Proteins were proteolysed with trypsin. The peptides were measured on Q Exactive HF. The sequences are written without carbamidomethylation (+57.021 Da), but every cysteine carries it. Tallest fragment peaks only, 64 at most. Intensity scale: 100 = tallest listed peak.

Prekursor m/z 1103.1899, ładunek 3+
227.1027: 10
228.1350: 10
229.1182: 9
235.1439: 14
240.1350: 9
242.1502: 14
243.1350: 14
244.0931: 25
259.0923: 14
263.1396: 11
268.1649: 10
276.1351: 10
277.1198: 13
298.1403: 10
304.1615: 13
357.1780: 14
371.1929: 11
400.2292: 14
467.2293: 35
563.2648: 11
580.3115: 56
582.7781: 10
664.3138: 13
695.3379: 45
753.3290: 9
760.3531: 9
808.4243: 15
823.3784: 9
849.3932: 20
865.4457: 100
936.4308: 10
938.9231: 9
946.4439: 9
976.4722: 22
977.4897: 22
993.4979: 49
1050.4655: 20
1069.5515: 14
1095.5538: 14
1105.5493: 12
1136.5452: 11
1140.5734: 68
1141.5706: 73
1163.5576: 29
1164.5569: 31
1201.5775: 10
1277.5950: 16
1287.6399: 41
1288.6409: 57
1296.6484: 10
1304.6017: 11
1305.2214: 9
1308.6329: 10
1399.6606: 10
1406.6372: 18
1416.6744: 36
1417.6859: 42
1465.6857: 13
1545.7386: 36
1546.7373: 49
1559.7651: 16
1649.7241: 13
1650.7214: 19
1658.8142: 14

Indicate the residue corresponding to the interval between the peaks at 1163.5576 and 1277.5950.
Here the gap is 114.0374, a match for asparagine (N) with its residue mass of 114.0429.

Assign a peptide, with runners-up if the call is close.
VYYHTANSNLNEDQLEEFFQGLDLYER (firm)

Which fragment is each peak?
228.1350: internal-NL | 229.1182: internal-LD | 235.1439: a2 | 242.1502: internal-QL | 243.1350: internal-LE | 244.0931: internal-NE | 259.0923: internal-EE | 263.1396: b2 | 276.1351: internal-FQ | 277.1198: internal-EF | 304.1615: y2 | 357.1780: internal-LNE | 371.1929: internal-QLE | 467.2293: y3 | 563.2648: b4 | 580.3115: y4 | 664.3138: b5 | 695.3379: y5 | 808.4243: y6 | 849.3932: b7 | 865.4457: y7 | 936.4308: b8 | 946.4439: b16^2 | 976.4722: y8-NH3 | 993.4979: y8 | 1050.4655: b9 | 1140.5734: y9 | 1141.5706: y9+i | 1163.5576: b10 | 1164.5569: b10+i | 1277.5950: b11 | 1287.6399: y10 | 1288.6409: y10+i | 1399.6606: y11-NH3 | 1406.6372: b12 | 1416.6744: y11 | 1417.6859: y11+i | 1545.7386: y12 | 1546.7373: y12+i | 1649.7241: b14 | 1650.7214: b14+i | 1658.8142: y13